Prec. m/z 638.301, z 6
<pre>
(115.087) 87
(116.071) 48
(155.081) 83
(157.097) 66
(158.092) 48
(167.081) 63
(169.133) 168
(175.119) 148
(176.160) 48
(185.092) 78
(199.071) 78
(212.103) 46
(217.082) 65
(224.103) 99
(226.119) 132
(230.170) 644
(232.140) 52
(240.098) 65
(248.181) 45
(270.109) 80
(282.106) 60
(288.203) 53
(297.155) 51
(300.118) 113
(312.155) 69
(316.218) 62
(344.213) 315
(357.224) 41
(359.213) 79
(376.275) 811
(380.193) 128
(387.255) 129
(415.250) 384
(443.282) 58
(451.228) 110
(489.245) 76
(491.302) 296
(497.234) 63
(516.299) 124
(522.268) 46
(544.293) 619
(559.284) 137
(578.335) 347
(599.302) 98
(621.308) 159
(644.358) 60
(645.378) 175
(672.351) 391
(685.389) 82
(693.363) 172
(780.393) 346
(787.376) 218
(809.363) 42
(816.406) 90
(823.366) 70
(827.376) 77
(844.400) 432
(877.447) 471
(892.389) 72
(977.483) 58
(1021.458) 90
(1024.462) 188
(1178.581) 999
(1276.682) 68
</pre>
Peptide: [+229.1629]-NAEQNGPVDGQGDNPGPQAAEQGTDTAVPSDSDK[+229.1629] (confidence 0.90)
Mods: a TMT 6/10/11-plex tag on the N-terminus and a TMT 6/10/11-plex tag on K34; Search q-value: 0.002; Protein: Heat shock 70 kDa protein 4 (HSPA4, P34932); Position in protein: 799-832; Protein's organism: Homo sapiens; Observed mass: 3823.762 Da; Residues the ladder does not order: N5-V28
Annotation: int. GP (155.081); int. PS-CO (157.097); int. PS-H2O (167.081); int. PS (185.092); int. TD-H2O (199.071); int. NP (212.103); int. TD (217.082); int. PQ (226.119); intact tag (230.170); int. PQA (297.155); int. PSD (300.118); int. PVD (312.155); a1 (316.218); b1 (344.213); y1 (376.275); int. PGPQ (380.193); a2 (387.255); b2 (415.250); int. PGPQA (451.228); y2 (491.302); int. PVDGQ (497.234); a3 (516.299); int. PGPQAA (522.268); b3 (544.293); y3 (578.335); a4 (644.358); b4 (672.351); y4 (693.363); y5 (780.393); y6 (877.447)

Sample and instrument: The specimen is from Homo sapiens. Urea lysis, reduction/alkylation, trypsin digestion, TMT 10-plex labelling, high-pH reversed-phase fractionation (24 global, 12 Fe3+-IMAC phospho fractions), nano C18 LC on Q Exactive, data-dependent HCD top 12. Conditions of this sample: strain: hiPSC-derived retinal pigment epithelium (from IMR-90 fibroblast iPSCs); material: cells. Proteins were cut into peptides with trypsin. Acquisition instrument: Q Exactive. These are deconvoluted peaks, so an ion of higher charge, the precursor included, can appear at its 1+ m/z.